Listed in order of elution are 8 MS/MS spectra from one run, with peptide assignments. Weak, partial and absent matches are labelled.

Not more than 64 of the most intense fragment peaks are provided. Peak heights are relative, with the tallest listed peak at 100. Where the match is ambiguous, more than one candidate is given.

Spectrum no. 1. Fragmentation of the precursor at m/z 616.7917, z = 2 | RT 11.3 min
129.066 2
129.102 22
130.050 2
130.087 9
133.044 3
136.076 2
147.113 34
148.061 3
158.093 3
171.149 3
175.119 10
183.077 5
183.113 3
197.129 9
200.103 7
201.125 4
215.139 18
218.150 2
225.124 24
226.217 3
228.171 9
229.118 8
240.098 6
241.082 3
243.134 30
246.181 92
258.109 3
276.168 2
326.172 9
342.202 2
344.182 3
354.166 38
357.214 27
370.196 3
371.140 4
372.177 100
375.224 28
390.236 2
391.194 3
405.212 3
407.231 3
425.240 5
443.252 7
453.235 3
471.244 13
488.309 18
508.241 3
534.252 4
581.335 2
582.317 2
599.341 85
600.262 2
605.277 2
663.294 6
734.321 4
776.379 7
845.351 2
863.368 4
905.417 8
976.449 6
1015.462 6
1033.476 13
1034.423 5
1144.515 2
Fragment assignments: 158.093 is y1-NH3 | 175.119 is y1 | 183.077 is b2-NH3 | 200.103 is b2 | 276.168 is y2 | 405.212 is y3 | 508.241 is y8-H2O++ | 534.252 is y4 | 663.294 is y5 | 776.379 is y6 | 905.417 is y7 | 1015.462 is y8-H2O | 1033.476 is y8 | 1144.515 is y9-NH3
Rank 1: AQQELEEQ(+0.98)TR, 90%
Monoisotopic mass: 1231.5681 Da; Backbone bonds with an ion: 8 of 9; Stretches of unproven order: A1-Q2

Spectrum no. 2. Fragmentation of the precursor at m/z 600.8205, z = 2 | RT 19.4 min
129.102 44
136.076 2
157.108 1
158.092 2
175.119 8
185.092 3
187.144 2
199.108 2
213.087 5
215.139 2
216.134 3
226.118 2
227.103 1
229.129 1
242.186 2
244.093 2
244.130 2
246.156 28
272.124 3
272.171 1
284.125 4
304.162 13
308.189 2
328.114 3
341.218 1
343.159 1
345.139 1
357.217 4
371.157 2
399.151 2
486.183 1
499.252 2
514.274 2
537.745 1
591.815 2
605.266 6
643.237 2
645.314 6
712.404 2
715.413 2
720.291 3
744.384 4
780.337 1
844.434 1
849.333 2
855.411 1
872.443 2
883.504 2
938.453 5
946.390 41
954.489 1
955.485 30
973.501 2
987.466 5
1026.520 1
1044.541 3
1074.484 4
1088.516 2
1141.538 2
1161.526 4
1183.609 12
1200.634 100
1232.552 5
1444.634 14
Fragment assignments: 157.108 is y1-H2O | 158.092 is y1-NH3 | 175.119 is y1 | 229.129 is y2-NH3 | 246.156 is y2 | 591.815 is precursor-H2O++ | 712.404 is b6 | 715.413 is y6 | 938.453 is b8-NH3 | 955.485 is b8 | 973.501 is y8 | 1026.520 is b9 | 1044.541 is y9 | 1200.634 is precursor
Rank 1: RAEQ(+0.98)LLQDAR, 98%
Monoisotopic mass: 1199.6258 Da; Backbone bonds with an ion: 6 of 9; Stretches of unproven order: E3-Q4, Q7-D8

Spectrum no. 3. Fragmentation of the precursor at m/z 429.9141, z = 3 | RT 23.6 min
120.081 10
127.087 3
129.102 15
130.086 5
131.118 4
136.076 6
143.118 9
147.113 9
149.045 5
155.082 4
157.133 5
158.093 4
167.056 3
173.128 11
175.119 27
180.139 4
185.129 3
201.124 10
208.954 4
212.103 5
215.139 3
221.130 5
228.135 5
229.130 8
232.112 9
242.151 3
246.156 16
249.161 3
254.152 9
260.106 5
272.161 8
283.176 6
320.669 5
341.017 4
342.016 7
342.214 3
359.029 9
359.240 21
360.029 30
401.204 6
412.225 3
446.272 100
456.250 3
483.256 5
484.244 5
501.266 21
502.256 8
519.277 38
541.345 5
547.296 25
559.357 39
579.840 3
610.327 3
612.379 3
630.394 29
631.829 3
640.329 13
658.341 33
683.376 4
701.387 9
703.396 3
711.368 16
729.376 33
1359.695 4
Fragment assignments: 143.118 is imm(K(ac)) | 157.133 is int(AL-CO) | 158.093 is y1-NH3 | 173.128 is int(LS-CO) | 175.119 is y1 | 185.129 is int(AL) | 201.124 is int(LS) | 229.130 is y2-NH3 | 242.151 is int(K(+42.01)A) | 246.156 is y2 | 254.152 is int(TK(+42.01)-H2O) | 272.161 is int(TK(+42.01)) | 320.669 is b5-H2O++ | 342.214 is y3-NH3 | 359.240 is y3 | 401.204 is int(ETK(+42.01)) | 446.272 is y4 | 456.250 is b8-H2O++ | 541.345 is y5-H2O | 559.357 is y5 | 579.840 is y10++ | 612.379 is y6-H2O | 630.394 is y6 | 640.329 is b5-H2O | 658.341 is b5 | 701.387 is a6 | 711.368 is b6-H2O | 729.376 is b6
Rank 1: EKETK(+42.01)ALSLAR, 85%
Monoisotopic mass: 1286.7194 Da; Backbone bonds with an ion: 7 of 10; Stretches of unproven order: K2-K5

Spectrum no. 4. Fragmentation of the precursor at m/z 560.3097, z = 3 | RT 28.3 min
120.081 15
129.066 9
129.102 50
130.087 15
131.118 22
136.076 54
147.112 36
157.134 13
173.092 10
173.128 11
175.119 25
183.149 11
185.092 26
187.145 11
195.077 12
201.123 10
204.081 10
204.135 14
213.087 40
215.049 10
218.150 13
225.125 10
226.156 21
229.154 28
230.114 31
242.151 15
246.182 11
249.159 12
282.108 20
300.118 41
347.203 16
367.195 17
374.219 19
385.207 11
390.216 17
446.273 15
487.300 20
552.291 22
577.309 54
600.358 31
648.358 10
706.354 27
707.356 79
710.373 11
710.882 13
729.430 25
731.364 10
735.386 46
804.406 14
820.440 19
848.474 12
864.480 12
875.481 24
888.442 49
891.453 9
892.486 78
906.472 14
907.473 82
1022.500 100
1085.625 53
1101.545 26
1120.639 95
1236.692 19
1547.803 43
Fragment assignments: 129.102 is y1-H2O | 130.087 is y1-NH3 | 147.112 is y1 | 225.125 is b2-NH3 | 229.154 is y2-NH3 | 242.151 is b2 | 246.182 is y2 | 710.373 is y13-H2O++ | 710.882 is y13-NH3++ | 875.481 is y8 | 891.453 is b8 | 1085.625 is y10 | 1547.803 is y14-H2O
Rank 1: LQQSHPLSATQIQ(+0.98)VK, 45% or LQQSHPLSATQ(+0.98)IQVK, 40%

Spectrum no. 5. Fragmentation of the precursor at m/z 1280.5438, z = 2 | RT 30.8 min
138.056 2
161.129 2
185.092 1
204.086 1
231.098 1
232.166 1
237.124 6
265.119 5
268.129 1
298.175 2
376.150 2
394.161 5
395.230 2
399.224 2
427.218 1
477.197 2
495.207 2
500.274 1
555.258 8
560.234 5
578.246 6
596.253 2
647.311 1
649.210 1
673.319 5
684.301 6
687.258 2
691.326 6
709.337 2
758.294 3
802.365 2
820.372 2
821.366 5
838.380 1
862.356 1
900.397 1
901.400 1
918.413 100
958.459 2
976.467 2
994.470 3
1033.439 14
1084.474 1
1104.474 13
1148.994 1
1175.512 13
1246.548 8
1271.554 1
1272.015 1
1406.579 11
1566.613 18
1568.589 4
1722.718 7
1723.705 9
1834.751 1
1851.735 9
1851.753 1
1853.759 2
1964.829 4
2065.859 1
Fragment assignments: 237.124 is a2 | 265.119 is b2 | 376.150 is b3-H2O | 394.161 is b3 | 477.197 is b4-H2O | 495.207 is b4 | 578.246 is b5-H2O | 596.253 is b5 | 687.258 is int(PHEC(+57.02)Y) | 691.326 is b6-H2O | 709.337 is b6 | 758.294 is int(PHEC(+57.02)YA) | 820.372 is b7-H2O | 838.380 is b7 | 1033.439 is y17++ | 1271.554 is precursor-H2O++ | 1272.015 is precursor-NH3++ | 1722.718 is y14 | 1851.753 is y15 | 1964.829 is y16 | 2065.859 is y17
Rank 1: TYETTLEK(+42.01)C(+57.02)C(+57.02)AAADPHEC(+57.02)YAK, 30%

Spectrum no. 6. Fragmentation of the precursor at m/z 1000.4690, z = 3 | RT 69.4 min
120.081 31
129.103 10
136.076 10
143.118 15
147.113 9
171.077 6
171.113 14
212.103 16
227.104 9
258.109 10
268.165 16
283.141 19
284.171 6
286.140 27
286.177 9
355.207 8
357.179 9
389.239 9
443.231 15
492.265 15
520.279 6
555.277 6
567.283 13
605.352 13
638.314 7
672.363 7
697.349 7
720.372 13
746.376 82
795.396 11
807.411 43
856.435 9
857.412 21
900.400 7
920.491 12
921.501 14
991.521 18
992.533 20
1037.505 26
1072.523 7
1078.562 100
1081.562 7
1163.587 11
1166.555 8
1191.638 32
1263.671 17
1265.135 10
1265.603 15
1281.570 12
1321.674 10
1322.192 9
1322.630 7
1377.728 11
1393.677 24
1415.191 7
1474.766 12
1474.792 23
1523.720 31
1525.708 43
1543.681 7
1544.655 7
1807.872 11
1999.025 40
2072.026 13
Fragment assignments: 120.081 is imm(F) | 129.103 is y1-H2O | 136.076 is imm(Y) | 147.113 is y1 | 268.165 is b3-H2O | 286.140 is int(VAN(+0.98)) | 286.177 is b3 | 389.239 is y3 | 520.279 is y4 | 567.283 is int(PSGPVE) | 672.363 is b7 | 746.376 is y6 | 856.435 is b9 | 857.412 is y7-NH3 | 1037.505 is y8 | 1166.555 is y9 | 1281.570 is y10 | 1543.681 is y12
Rank 1: VSVVAN(+0.98)TPSGPVEAFDFDEYQPEMLEK, 85%
Monoisotopic mass: 2998.3794 Da; Backbone bonds with an ion: 11 of 26; Stretches of unproven order: V1-V3, V4-T7, P8-S9, G10-F15, D16-F17, Y20-Q21, P22-E23, L25-E26

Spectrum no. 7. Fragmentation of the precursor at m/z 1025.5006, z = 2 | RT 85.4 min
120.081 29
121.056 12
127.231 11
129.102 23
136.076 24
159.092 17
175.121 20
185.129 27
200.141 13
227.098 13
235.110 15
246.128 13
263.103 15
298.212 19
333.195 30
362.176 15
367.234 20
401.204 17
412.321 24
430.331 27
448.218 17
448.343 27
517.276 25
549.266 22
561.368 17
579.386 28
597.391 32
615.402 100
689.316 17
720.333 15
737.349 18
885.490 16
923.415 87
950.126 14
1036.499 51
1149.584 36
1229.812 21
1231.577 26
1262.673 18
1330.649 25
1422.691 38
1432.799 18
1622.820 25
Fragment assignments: 120.081 is imm(F) | 175.121 is y1 | 235.110 is a2 | 263.103 is b2 | 362.176 is b3 | 517.276 is y4 | 689.316 is y6 | 720.333 is b6 | 1231.577 is y11 | 1330.649 is y12
Rank 1: DFVMNLVNSLDIGN(+0.98)DNIR, 75%

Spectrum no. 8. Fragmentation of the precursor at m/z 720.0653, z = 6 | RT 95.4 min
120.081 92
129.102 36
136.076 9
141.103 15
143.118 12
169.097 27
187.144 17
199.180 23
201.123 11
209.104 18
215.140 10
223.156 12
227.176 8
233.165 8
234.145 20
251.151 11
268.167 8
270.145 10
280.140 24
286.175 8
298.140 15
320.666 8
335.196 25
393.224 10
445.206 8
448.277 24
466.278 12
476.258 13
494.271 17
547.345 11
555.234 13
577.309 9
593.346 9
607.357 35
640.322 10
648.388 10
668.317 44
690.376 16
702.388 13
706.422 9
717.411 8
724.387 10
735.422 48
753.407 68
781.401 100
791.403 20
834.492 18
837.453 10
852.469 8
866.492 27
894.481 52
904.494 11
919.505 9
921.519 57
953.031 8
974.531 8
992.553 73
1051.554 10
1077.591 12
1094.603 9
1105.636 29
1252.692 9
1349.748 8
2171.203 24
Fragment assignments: 120.081 is imm(F) | 129.102 is y1-H2O | 141.103 is int(PA-CO) | 143.118 is a1 | 169.097 is int(PA) | 187.144 is int(TL-CO) | 199.180 is int(LL-CO) | 201.123 is int(LS) | 209.104 is int(AH) | 215.140 is int(TL) | 223.156 is int(HL-CO) | 227.176 is int(LL) | 234.145 is y2 | 251.151 is int(HL) | 268.167 is int(PAV) | 270.145 is int(TPA) | 280.140 is int(AAH) | 286.175 is int(TLA) | 298.140 is int(PAE) | 335.196 is y3 | 393.224 is int(LAAH) | 445.206 is int(PAEF) | 448.277 is y4 | 476.258 is int(PAVHA) | 547.345 is y5 | 640.322 is a5 | 648.388 is y6 | 668.317 is b5 | 717.411 is y7-H2O | 735.422 is y7 | 753.407 is a6 | 781.401 is b6 | 834.492 is y8 | 866.492 is a7 | 894.481 is b7 | 904.494 is y9-NH3 | 921.519 is y9 | 992.553 is y10 | 1077.591 is y21-NH3++ | 1094.603 is b9 | 1105.636 is y11 | 1252.692 is y12 | 1349.748 is b12 | 2171.203 is y21
Rank 1: (+57.02)-LLSHC(+57.02)LLVTLAAHLPAEFTPAVHASLDKFLASVSTVLTSK, 30% or LLSH(+57.02)C(+57.02)LLVTLAAHLPAEFTPAVHASLDKFLASVSTVLTSK, 10%

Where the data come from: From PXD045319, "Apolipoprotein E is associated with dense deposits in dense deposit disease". Sample source (organism): Homo sapiens. Digestion: trypsin.